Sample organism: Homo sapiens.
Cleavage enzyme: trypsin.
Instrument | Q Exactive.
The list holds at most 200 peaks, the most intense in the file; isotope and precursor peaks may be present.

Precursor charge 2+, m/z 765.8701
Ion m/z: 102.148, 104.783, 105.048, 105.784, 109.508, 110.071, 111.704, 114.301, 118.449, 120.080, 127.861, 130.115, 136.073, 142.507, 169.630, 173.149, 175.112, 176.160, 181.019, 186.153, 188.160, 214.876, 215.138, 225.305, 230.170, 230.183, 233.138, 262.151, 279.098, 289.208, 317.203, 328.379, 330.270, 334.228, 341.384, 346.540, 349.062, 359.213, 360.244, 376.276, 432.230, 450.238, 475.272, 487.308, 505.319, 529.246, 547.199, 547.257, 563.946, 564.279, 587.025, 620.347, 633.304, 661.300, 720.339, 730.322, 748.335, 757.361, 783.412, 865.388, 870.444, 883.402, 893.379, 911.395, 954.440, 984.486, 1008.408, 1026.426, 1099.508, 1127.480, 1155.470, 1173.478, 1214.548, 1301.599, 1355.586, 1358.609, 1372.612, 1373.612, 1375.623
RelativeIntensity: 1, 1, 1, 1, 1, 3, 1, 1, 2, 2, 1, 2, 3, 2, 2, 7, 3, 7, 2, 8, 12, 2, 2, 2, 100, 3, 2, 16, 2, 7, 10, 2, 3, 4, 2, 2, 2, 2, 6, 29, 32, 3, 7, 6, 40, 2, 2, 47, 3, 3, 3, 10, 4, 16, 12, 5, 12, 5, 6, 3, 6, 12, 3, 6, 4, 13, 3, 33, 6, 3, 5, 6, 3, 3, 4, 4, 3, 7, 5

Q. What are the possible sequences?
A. [TMT6plex]-SDDNSYDEK[TMT6plex] - high, 99%

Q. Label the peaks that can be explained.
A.
- 136.073: immonium Y
- 230.170: intact tag
- 279.098: int YD
- 289.208: a1
- 317.203: b1
- 376.276: y1
- 432.230: b2
- 487.308: y2-H2O
- 505.319: y2
- 529.246: b3-H2O
- 547.257: b3
- 620.347: y3
- 633.304: a4
- 661.300: b4
- 720.339: a5
- 730.322: b5-H2O
- 748.335: b5
- 757.361: p-NH3²⁺
- 783.412: y4
- 870.444: y5
- 883.402: a6
- 893.379: b6-H2O
- 911.395: b6
- 984.486: y6
- 1008.408: b7-H2O
- 1026.426: b7
- 1099.508: y7
- 1155.470: b8
- 1214.548: y8